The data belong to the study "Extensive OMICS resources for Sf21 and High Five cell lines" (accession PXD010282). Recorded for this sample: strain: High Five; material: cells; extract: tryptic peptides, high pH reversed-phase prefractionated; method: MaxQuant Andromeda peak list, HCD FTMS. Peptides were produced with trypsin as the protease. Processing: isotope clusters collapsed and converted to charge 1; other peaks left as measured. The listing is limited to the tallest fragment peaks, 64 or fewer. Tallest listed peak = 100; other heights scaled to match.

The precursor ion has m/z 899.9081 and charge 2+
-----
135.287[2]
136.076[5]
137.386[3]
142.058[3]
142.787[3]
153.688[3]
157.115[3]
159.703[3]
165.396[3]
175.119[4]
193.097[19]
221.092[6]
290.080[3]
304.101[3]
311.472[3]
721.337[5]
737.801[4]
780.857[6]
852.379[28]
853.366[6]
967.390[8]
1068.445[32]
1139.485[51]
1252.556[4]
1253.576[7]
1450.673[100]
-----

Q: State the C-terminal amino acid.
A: R, arginine.

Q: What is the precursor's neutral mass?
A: In daltons, 1797.802, from (m/z − 1.00728) × 2.

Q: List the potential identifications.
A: GYQPTLATDMGTMQER
Match confidence: firm
Not ruled out: -

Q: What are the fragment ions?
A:
- y13, 1450.67
- y10, 1139.49
- y9, 1068.45
- y7, 852.38
- a2, 193.10
- y8, 967.39
- y14-H2O^2, 780.86
- b2, 221.09
- imm. Y, 136.08
- y6, 721.34
- y11, 1252.56
- y1, 175.12

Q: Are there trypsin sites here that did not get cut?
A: None present.

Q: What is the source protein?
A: ATP synthase subunit beta (SFRICE_018241, A0A2H1VMV9, Spodoptera frugiperda), residues 549 to 564; it is shared, with other genes numbering 7.

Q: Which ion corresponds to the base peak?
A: What appears at m/z 1450.673 is y13, namely the last 13 residues (PTLATDMGTMQER), charge 1+.

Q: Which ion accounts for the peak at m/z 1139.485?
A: The signal at m/z 1139.485 is annotated y10: the last 10 residues (ATDMGTMQER), charge 1+.